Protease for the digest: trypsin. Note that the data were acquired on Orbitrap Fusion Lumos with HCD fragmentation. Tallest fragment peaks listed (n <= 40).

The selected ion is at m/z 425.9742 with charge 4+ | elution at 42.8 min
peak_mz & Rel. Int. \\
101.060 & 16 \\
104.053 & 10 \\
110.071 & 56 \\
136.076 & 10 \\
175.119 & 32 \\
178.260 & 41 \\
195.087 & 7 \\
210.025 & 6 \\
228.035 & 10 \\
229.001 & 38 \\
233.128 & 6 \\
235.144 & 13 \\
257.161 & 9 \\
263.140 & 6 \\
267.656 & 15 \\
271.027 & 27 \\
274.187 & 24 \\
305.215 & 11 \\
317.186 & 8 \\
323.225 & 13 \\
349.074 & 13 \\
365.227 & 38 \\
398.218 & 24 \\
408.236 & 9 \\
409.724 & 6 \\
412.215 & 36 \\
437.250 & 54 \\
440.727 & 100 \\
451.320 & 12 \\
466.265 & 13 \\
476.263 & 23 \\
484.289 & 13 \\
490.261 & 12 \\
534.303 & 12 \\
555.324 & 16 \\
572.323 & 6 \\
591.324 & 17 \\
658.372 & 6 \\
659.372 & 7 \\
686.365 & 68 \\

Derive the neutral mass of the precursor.
It is 1699.868 Da, since (m/z − 1.00728) × 4 gives that value.

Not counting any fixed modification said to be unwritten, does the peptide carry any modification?
No, none to report.

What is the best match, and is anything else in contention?
IRVDAMHGVMGPYVR (99%)

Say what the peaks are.
175.119 -> y1; 274.187 -> y2; 437.250 -> y3; 534.303 -> y4; 267.656 -> y4(2+); 591.324 -> y5; 484.289 -> b4; 555.324 -> b5; 686.365 -> b6; 412.215 -> b7(2+); 440.727 -> b8(2+); 490.261 -> b9(2+); 257.161 -> y2-NH3; 658.372 -> a6; 195.087 -> int. HG; 235.144 -> int. YV-CO; 263.140 -> int. YV; 104.053 -> imm(M); 110.071 -> imm(H); 136.076 -> imm(Y)

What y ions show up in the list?
y1, y2, y3, y4 and y5.

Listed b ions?
b4, b5, b6, b7, b8 and b9.

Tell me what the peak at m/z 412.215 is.
m/z 412.215 is identified as b7(2+), representing the first 7 residues (IRVDAMH), charge 2+.

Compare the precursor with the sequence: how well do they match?
Expected m/z 425.9735; deviation +1.6 ppm.